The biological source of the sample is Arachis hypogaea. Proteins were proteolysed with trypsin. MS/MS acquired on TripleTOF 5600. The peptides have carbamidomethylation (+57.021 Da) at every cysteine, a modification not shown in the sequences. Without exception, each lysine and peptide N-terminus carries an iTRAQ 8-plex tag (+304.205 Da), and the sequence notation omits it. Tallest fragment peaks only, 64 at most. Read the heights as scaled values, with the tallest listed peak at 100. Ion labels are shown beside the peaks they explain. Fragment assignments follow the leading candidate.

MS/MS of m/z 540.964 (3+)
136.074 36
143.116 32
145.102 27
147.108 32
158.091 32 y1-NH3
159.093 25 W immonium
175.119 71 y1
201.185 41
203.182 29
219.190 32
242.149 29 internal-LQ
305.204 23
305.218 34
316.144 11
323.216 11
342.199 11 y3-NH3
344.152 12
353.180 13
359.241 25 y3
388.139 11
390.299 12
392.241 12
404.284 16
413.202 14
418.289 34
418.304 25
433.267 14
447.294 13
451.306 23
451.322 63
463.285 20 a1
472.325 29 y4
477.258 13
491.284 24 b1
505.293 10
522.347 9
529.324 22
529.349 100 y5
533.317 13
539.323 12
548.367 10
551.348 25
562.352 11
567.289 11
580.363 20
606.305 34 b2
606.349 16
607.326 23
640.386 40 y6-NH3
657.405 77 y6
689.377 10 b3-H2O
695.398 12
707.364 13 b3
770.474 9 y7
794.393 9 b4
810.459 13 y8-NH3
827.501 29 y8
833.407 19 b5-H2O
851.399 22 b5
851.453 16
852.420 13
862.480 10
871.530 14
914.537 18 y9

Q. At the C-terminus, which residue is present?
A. It is arginine (R).

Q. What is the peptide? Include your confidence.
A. WDTSGLQGLALR 99%